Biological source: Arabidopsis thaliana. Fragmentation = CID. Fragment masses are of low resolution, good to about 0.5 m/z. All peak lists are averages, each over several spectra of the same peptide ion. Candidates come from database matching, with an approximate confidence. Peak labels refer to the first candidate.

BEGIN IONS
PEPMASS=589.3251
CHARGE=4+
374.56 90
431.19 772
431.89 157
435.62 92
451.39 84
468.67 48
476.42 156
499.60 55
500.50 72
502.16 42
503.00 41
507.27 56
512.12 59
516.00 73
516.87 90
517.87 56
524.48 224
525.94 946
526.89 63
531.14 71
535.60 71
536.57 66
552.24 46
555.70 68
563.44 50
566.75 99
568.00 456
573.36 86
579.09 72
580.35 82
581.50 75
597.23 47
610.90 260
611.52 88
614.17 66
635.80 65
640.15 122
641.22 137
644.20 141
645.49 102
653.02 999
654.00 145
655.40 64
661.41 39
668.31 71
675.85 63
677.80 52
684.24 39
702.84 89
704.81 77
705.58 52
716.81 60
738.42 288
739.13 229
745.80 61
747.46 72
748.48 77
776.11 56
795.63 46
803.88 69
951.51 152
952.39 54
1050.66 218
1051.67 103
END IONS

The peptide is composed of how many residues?
It has 15 residues.

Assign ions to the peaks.
451.39,y(1)+ +K(itraq8)
611.52,y(2)+ +C(cam)
748.48,y(3)+ +H
431.19,y(4)++ +I
524.48,y(5)++ +W
568.00,y(6)++ +S
653.02,y(8)++ +IG
435.62,y(8)+++
702.84,y(9)++ +V
776.11,y(10)++ +F
951.51,b(6)+
476.42,b(6)++
1050.66,b(7)+ +V
525.94,b(7)++
610.90,b(9)++ +IG
747.46,b(11)++ +SW
516.87,b(7)-H2O++
573.36,b(8)-H2O++
645.49,b(10)-H2O++
738.42,b(11)-H2O++
952.39,b(6)+ iso1
1051.67,b(7)+ iso1

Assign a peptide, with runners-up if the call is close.
#1 (itraq8)-SSPIDFVIGSWIHC(cam)K(itraq8), very strong

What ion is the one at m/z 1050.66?
That's b(7)+ at m/z 1050.66, in other words the first 7 residues (SSPIDFV), charge 1+.

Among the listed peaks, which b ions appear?
b6, b7, b9 and b11.

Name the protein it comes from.
Red chlorophyll catabolite reductase, chloroplastic (RCCR, Q8LDU4), residues 112 to 126.